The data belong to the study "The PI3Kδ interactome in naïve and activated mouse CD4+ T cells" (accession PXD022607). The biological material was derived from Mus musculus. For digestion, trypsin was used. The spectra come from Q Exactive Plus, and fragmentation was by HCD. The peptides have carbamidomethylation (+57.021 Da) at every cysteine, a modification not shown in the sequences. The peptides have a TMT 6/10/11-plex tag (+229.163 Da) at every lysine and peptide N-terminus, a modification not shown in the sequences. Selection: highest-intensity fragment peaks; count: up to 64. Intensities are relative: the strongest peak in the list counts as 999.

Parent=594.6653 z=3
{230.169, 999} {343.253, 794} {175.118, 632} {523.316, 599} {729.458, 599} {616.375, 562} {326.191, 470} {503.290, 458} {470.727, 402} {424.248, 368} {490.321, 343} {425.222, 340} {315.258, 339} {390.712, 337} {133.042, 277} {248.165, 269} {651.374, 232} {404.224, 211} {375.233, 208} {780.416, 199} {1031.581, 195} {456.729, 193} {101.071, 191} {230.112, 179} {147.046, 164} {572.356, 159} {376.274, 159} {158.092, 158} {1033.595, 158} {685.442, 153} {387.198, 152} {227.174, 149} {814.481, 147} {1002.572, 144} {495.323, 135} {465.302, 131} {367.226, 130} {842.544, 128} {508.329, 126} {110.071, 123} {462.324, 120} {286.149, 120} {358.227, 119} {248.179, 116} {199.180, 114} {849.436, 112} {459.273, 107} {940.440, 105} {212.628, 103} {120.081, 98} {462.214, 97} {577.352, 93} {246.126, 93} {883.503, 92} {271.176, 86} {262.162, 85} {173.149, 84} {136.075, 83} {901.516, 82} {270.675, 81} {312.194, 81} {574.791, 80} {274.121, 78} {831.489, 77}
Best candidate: HGVQECILLVTQR, probability 99%
Monoisotopic mass: 1780.9821 Da | Mass error: -4.5 ppm | Explained intensity: 62% | Bond coverage: 11 of 12
Fragment assignments:
| m/z | ion |
|---|---|
| 175.12 | y1 |
| 404.22 | y3 |
| 503.29 | y4 |
| 616.38 | y5 |
| 729.46 | y6 |
| 842.54 | y7 |
| 1002.57 | y8 |
| 367.23 | b1 |
| 424.25 | b2 |
| 212.63 | b2++ |
| 523.32 | b3 |
| 262.16 | b3++ |
| 651.37 | b4 |
| 326.19 | b4++ |
| 780.42 | b5 |
| 390.71 | b5++ |
| 940.44 | b6 |
| 470.73 | b6++ |
| 158.09 | y1-NH3 |
| 286.15 | y2-NH3 |
| 387.20 | y3-NH3 |
| 462.21 | b6-NH3++ |
| 495.32 | a3 |
| 199.18 | IL-CO internal |
| 227.17 | IL internal |
| 230.11 | TQ internal |
| 246.13 | CI-CO internal |
| 274.12 | CI internal |
| 101.07 | imm. Q |
| 110.07 | imm. H |
| 133.04 | imm. C(cam) |
| 230.17 | cleaved tag |